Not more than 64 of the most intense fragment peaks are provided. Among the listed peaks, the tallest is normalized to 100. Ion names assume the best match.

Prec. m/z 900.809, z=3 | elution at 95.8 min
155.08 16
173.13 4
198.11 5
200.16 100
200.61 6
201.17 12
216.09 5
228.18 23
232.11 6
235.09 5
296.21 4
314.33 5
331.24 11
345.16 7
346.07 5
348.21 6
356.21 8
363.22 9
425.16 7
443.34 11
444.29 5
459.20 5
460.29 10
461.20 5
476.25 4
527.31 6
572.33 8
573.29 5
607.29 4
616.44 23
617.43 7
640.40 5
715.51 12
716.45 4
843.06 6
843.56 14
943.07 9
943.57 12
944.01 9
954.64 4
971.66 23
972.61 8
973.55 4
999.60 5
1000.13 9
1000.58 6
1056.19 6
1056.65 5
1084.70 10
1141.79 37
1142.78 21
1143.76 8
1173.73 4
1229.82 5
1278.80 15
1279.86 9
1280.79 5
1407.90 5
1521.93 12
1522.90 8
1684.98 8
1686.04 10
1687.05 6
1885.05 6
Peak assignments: 232.11 [y2 +GR] | 331.24 [y3 +V] | 460.29 [y4 +E] | 616.44 [y6 +GV] | 715.51 [y7 +V] | 843.56 [y8 +Q] | 971.66 [y9 +Q] | 1084.70 [y10 +I] | 1141.79 [y11 +G] | 1278.80 [y12 +H] | 1407.90 [y13 +E] | 1521.93 [y14 +N] | 1684.98 [y15 +Y] | 843.06 [y15(2+)] | 1885.05 [y17 +SI] | 943.07 [y17(2+)] | 1056.19 [y19(2+) +LL] | 228.18 [b2 +(cam)-GI] | 356.21 [b3 +Q] | 443.34 [b4 +S] | 314.33 [y3-17] | 954.64 [y9-17] | 572.33 [b5-18] | 200.16 [a2] | 444.29 [b4+i] | 617.43 [y6+i] | 716.45 [y7+i] | 972.61 [y9+i] | 1142.78 [y11+i] | 1279.86 [y12+i] | 1522.90 [y14+i] | 1686.04 [y15+i]
Candidate peptides: {"(cam)-GIQSFLLSIYNEHGIQQVGVEVGR": "70%"}

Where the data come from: The proteins underwent trypsin digestion. The peptide ions were fragmented by HCD. Fragments were measured at unit resolution, so match them within 0.5 m/z.